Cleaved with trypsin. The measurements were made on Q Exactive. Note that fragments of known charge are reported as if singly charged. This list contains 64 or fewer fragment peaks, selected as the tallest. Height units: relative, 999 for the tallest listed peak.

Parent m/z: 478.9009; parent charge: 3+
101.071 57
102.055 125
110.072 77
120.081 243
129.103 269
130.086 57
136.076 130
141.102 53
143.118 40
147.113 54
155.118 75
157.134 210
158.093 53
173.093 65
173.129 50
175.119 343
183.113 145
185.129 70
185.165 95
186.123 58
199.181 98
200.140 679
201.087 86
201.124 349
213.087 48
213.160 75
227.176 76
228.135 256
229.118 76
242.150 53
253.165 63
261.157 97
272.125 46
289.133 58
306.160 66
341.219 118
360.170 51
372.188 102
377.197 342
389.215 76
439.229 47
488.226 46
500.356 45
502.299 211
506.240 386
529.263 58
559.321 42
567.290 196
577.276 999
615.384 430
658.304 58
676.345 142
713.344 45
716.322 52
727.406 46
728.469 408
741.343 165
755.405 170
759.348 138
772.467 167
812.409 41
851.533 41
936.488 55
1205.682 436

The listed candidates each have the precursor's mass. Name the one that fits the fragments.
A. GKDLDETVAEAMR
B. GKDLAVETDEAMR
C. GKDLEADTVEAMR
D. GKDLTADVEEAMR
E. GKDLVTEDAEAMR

The answer is A, GKDLDETVAEAMR.

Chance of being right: 99%
Fragment assignments: 175.119 is y1; 306.160 is y2; 377.197 is y3; 506.240 is y4; 577.276 is y5; 676.345 is y6; 186.123 is b2; 529.263 is b5; 658.304 is b6; 759.348 is b7; 158.093 is y1-NH3; 289.133 is y2-NH3; 360.170 is y3-NH3; 488.226 is y4-H2O; 741.343 is b7-H2O; 272.125 is int. AEA; 102.055 is immonium E